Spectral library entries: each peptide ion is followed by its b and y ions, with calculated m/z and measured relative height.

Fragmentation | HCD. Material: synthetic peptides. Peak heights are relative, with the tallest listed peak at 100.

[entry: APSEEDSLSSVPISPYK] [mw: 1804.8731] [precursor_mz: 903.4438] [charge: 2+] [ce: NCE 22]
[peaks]
(407.229,29%)[y3]  (494.261,14%)[y4]
(704.398,100%)[y6]  (867.925,29%)[y16++]
(890.498,14%)[y8]  (977.530,29%)[y9]
(1102.490,29%)[b11]
$$$$

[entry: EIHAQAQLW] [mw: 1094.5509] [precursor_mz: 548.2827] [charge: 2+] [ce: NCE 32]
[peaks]
(205.097,100%)[y1]  (318.181,35%)[y2]
(380.193,31%)[b3]  (451.230,25%)[b4]
(579.289,35%)[b5]  (650.326,53%)[b6]
(778.384,98%)[b7]  (891.468,20%)[b8]
$$$$

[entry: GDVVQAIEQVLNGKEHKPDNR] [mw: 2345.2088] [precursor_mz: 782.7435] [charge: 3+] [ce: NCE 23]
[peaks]
(272.124,38%)[b3]  (289.162,31%)[y2]
(371.193,23%)[b4]  (501.242,8%)[y4]
(570.288,15%)[b6]  (597.802,15%)[y10++]
(654.344,15%)[y11++]  (683.372,15%)[b7]
(767.908,15%)[y13++]  (832.429,54%)[y14++]
(888.971,62%)[y15++]  (923.495,15%)[b17++]
(924.490,100%)[y16++]  (988.519,100%)[y17++]
(1029.534,46%)[b19++]  (1038.053,23%)[y18++]
$$$$

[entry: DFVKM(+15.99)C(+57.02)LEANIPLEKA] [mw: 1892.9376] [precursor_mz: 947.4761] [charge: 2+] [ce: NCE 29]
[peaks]
(218.150,22%)[y2]  (263.103,24%)[b2]
(347.193,12%)[y3]  (362.171,10%)[b3]
(460.277,4%)[y4]  (490.266,3%)[b4]
(520.233,1%)[b8++]  (555.752,2%)[b9++]
(557.329,100%)[y5]  (612.773,4%)[b10++]
(637.301,5%)[b5]  (669.315,5%)[b11++]
(670.413,6%)[y6]  (766.894,16%)[y13++]
(784.456,6%)[y7]  (797.332,3%)[b6]
(816.428,5%)[y14++]  (855.493,9%)[y8]
(889.963,5%)[y15++]  (910.416,4%)[b7]
(984.536,7%)[y9]  (1039.459,4%)[b8]
(1097.620,4%)[y10]  (1110.496,4%)[b9]
(1224.539,7%)[b10]  (1257.651,7%)[y11]
(1337.623,12%)[b11]  (1404.686,4%)[y12]
$$$$

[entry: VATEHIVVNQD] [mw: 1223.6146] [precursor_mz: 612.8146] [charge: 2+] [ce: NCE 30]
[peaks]
(134.045,5%)[y1]  (171.113,31%)[b2]
(262.103,37%)[y2]  (326.177,28%)[b6++]
(375.711,9%)[b7++]  (376.146,20%)[y3]
(425.245,13%)[b8++]  (482.267,6%)[b9++]
(538.262,37%)[b5]  (546.296,7%)[b10++]
(574.283,4%)[y5]  (651.346,85%)[b6]
(750.414,100%)[b7]  (849.483,74%)[b8]
(963.526,23%)[b9]
$$$$

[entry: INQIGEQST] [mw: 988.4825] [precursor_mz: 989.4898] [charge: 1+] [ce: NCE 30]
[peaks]
(120.066,2%)[y1]  (228.134,13%)[b2]
(335.156,8%)[y3]  (356.193,100%)[b3]
(469.277,19%)[b4]  (526.298,6%)[b5]
(634.304,12%)[y6]  (655.341,8%)[b6]
(762.363,4%)[y7]  (783.400,7%)[b7]
(870.432,4%)[b8]
$$$$

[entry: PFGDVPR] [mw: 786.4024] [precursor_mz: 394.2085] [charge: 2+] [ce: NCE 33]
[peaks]
(175.119,25%)[y1]  (245.128,8%)[b2]
(272.172,22%)[y2]  (302.150,2%)[b3]
(371.240,77%)[y3]  (417.177,5%)[b4]
(486.267,7%)[y4]  (543.289,81%)[y5]
(690.357,100%)[y6]
$$$$

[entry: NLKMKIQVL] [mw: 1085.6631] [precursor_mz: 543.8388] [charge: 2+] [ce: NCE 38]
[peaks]
(132.102,75%)[y1]  (228.134,91%)[b2]
(231.170,48%)[y2]  (356.229,32%)[b3]
(359.229,15%)[y3]  (364.728,15%)[b6++]
(428.757,12%)[b7++]  (430.275,19%)[y7++]
(472.313,9%)[y4]  (478.292,4%)[b8++]
(487.270,82%)[b4]  (600.408,22%)[y5]
(615.365,26%)[b5]  (728.449,100%)[b6]
(731.448,42%)[y6]  (856.507,18%)[b7]
(859.543,73%)[y7]  (972.627,4%)[y8]
$$$$